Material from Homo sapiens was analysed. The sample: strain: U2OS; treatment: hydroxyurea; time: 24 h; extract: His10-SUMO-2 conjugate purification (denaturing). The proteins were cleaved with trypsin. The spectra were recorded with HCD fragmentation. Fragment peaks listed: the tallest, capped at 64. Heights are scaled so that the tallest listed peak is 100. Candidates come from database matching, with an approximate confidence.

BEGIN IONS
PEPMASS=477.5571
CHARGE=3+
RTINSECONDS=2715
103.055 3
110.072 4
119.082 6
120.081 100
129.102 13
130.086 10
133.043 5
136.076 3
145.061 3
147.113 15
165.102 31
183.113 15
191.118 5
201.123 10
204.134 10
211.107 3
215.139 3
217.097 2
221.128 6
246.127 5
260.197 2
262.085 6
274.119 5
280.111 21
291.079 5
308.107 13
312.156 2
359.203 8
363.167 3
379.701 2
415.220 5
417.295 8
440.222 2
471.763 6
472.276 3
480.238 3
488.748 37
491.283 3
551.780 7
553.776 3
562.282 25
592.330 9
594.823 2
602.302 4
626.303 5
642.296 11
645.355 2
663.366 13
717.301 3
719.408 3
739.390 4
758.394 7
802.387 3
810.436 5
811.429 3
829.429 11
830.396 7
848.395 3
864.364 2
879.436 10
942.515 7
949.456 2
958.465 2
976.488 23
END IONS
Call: not identified